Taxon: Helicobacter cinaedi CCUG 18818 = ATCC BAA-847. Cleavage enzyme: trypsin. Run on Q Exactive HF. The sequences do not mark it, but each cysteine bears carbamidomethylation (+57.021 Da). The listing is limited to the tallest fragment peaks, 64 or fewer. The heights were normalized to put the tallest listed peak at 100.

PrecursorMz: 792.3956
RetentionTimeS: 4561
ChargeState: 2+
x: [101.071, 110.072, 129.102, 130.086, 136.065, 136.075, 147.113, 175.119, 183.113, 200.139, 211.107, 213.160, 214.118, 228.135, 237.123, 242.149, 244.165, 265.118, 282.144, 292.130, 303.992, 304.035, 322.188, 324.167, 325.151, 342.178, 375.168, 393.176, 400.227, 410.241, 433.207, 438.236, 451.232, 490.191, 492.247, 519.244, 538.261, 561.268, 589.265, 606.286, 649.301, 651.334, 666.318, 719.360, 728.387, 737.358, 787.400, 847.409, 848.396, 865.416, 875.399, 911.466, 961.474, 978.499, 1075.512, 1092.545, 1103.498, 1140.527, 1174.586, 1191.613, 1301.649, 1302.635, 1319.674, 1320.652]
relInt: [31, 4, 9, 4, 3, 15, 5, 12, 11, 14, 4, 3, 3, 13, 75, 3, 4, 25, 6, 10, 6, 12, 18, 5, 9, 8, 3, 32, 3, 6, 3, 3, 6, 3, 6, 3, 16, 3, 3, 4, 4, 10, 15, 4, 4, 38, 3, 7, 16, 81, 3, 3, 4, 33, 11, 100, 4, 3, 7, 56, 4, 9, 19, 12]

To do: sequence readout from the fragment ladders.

Neutral mass 1582.777 Da (precursor m/z 792.3956, 2+).

y-ion ladder, read starting at the C-terminus, from H2O plus a proton (19.018):
y1 175.119: +156.101 = R
y2 322.188: +147.069 = F
y3 451.232: +129.044 = E
y4 538.261: +87.029 = S
y5 666.318: +128.057 = Q
y6 737.358: +71.040 = A
y7 865.416: +128.058 = Q
y8 978.499: +113.083 = L/I
y9 1092.545: +114.046 = N
y10 1191.613: +99.068 = V
y11 1319.674: +128.061 = Q
Delta mass, final y ion to intact peptide (MH+): 264.11 = a gap that could be T + Y

b series read N-terminus first; origin at a proton (1.007):
b2 265.118: +264.111 = a gap that could be T + Y
b3 393.176: +128.058 = Q
b4 492.247: +99.071 = V
b5 606.286: +114.039 = N

These singly charged ions give only part of the sequence: [264.111]QVNLQAQSEFR. L = Leu or Ile.

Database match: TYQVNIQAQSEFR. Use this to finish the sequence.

264.111 = TY (calculated 264.111)
The peptide's calculated mass is 1582.774 Da.

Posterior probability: 99%
Assigned peaks: 175.119 y1 | 322.188 y2 | 451.232 y3 | 538.261 y4 | 666.318 y5 | 737.358 y6 | 865.416 y7 | 433.207 y7^2+ | 978.499 y8 | 1092.545 y9 | 1191.613 y10 | 1319.674 y11 | 265.118 b2 | 393.176 b3 | 492.247 b4 | 606.286 b5 | 649.301 y5-NH3 | 847.409 y7-H2O | 848.396 y7-NH3 | 961.474 y8-NH3 | 1075.512 y9-NH3 | 1174.586 y10-NH3 | 1301.649 y11-H2O | 1302.635 y11-NH3 | 651.334 y11-H2O^2+ | 375.168 b3-H2O | 589.265 b5-NH3 | 237.123 a2 | 200.139 internal-QV-CO | 214.118 internal-VN | 228.135 internal-QV | 242.149 internal-IQ | 292.130 internal-YQ | 342.178 internal-QVN | 101.071 imm Q | 136.075 imm Y